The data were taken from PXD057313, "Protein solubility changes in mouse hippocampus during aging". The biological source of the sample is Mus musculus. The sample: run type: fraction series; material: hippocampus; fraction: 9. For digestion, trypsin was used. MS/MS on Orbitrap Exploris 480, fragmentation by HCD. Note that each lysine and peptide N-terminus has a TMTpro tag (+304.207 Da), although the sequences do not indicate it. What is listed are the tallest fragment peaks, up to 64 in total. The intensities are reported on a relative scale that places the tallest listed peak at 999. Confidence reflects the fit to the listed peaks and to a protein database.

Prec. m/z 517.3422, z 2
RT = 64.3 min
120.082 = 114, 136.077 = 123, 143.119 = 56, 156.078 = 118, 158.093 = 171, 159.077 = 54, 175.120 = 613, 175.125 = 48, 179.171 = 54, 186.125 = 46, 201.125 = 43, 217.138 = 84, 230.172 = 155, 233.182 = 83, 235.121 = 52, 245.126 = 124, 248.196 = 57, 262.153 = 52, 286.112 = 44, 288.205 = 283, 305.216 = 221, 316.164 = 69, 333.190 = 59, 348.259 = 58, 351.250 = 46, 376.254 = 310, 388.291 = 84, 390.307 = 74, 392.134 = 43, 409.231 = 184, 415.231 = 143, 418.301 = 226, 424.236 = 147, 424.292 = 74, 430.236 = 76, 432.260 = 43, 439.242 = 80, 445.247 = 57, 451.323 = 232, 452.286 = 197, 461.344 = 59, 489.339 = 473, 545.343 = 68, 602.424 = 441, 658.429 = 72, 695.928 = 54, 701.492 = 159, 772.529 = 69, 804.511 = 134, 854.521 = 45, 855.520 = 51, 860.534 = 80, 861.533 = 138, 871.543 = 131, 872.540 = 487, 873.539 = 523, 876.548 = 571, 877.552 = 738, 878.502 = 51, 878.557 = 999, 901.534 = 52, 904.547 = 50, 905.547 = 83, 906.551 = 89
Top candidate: ALIVASR, 99%
Molecular formula: C40[13C]7H85N11[15N]2O12
Explained intensity: 31%
Bond coverage: 6 of 6
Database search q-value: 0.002
From protein: Snurportin-1 (Snupn, Q80W37)
Residues: 131-137
Protein's organism: Mus musculus
Precursor neutral mass: 1032.670 Da
Stretches of unproven order: none
Fragment matches: 158.093 (y1-NH3), 175.120 (y1), 245.126 (y2-NH3), 262.153 (y2), 305.216 (tag ion), 316.164 (y3-NH3), 333.190 (y3), 348.259 (a1), 376.254 (b1), 415.231 (y4-NH3), 432.260 (y4), 461.344 (a2), 489.339 (b2), 545.343 (y5), 602.424 (b3), 658.429 (y6), 701.492 (b4), 772.529 (b5)